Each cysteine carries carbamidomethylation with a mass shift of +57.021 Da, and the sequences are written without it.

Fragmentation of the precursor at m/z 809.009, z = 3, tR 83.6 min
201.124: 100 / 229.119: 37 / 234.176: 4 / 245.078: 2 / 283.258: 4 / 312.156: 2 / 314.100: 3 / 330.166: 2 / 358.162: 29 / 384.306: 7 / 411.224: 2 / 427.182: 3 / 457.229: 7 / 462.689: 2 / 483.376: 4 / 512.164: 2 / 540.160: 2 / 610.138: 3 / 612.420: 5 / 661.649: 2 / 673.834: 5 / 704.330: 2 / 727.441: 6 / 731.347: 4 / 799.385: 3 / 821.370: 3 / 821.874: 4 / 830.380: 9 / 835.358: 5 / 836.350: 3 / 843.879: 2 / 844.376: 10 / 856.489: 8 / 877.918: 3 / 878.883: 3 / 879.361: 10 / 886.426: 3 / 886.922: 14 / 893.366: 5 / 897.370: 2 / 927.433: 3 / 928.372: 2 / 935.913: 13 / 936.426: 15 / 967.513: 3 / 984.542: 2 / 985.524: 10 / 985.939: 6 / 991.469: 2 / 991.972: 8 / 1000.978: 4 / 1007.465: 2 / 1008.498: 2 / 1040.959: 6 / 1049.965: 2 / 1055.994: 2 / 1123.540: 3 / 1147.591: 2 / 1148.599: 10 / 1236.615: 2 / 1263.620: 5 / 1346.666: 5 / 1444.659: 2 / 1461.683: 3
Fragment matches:
| m/z | ion |
|---|---|
| 283.258 | y2 |
| 384.306 | y3 |
| 483.376 | y4 |
| 612.420 | y5 |
| 727.441 | y6 |
| 856.489 | y7 |
| 985.524 | y8 |
| 1148.599 | y9 |
| 1263.620 | y10 |
| 229.119 | b2 |
| 358.162 | b3 |
| 457.229 | b4 |
| 967.513 | y8-H2O |
| 1346.666 | y11-H3PO4 |
| 673.834 | y11-H3PO4(2+) |
| 1461.683 | y12-H3PO4 |
| 731.347 | y12-H3PO4(2+) |
| 836.350 | y13-NH3(2+) |
| 879.361 | y14-H3PO4(2+) |
| 935.913 | y15-H3PO4(2+) |
| 1049.965 | y17-H3PO4(2+) |
| 201.124 | a2 |
| 330.166 | a3 |
| 234.176 | int(TK(+4.03)) |
| 245.078 | int(ED) |
Candidates, best first: {"DIEVLS(+79.97)EDT(+79.97)DYEEDEVTK(+4.03)K(+4.03)": "99%"}
Modifications: phosphorylation on S6, phosphorylation on T9, a SILAC label on K18 and a SILAC label on K19
Molecular formula: C95H143[2H]8N21O48P2
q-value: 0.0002
Organism: Homo sapiens
Neutral mass: 2424.005 Da
Order not fixed by the main ion series: D1-I2, L5-T9

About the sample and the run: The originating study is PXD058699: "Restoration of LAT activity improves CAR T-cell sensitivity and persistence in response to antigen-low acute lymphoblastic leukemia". This one is from Homo sapiens. Sample details: strain: Jurkat (CD22BBz CAR clone) co-incubated with NALM6; material: cells; time: 15 min co-incubation; extract: phosphopeptides (TiO2 and Fe-NTA enrichment); fraction: high pH fraction 6. Digest: trypsin. Instrument = Q Exactive HF-X; fragmentation = HCD.